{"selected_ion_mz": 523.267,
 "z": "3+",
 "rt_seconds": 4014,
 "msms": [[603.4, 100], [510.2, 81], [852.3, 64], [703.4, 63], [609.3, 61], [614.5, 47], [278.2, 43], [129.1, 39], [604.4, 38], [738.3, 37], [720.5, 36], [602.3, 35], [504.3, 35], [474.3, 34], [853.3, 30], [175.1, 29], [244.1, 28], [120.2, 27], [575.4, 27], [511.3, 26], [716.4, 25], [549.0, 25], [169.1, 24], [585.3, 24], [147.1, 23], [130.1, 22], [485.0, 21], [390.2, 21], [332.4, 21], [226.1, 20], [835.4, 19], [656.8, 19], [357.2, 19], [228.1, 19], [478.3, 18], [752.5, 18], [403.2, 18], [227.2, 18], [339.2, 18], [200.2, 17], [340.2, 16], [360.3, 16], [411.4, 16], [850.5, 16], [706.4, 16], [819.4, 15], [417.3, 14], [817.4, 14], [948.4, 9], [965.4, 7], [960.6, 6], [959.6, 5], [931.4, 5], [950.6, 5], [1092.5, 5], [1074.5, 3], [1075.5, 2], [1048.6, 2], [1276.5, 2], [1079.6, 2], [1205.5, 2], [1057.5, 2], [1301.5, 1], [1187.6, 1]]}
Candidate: DKLFVINEVCEMK
Reliability: almost certain
Modifications: none
Chemical formula: C69H114N16O21S2
Theoretical neutral mass: 1566.7786 Da
Share of listed intensity explained: 60%
Source protein: Ribosome biogenesis protein BRX1 homolog (Brix1, Q9DCA5)
Location: 98-110
Protein's organism: Mus musculus
Measured neutral mass: 1566.779 Da
What each peak is: Imm-F = 120.2, y_1-H2O+ = 129.1, y_1+ = 147.1, b_2-H2O+ = 226.1, b_2+ = 244.1, y_2+ = 278.2, b_3-H2O+ = 339.2, b_3+ = 357.2, y_3-NH3+ = 390.2, y_8-H2O++ = 474.3, y_12+++ = 485.0, b_4+ = 504.3, y_4+ = 510.2, y_4+ 13C = 511.3, a_5+ = 575.4, b_5-H2O+ = 585.3, b_5+ = 603.4, b_5+ 13C = 604.4, y_5+ = 609.3, b_6+ = 716.4, y_6+ = 738.3, y_7-NH3+ = 835.4, y_7+ = 852.3, y_7+ 13C = 853.3, y_8-NH3+ = 948.4, b_8+ = 959.6, y_8+ = 965.4

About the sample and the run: Sample origin: Mus musculus. Sample conditions: strain: TX1072 female embryonic stem cell line or derived clone; material: embryonic stem cell nuclear extract; extract: anti-FLAG immunoprecipitation, on-bead digest. For digestion, trypsin was used. The mass spectrometer used was Orbitrap Fusion, with HCD as the fragmentation method. Fragments were measured at unit resolution, so match them within 0.5 m/z.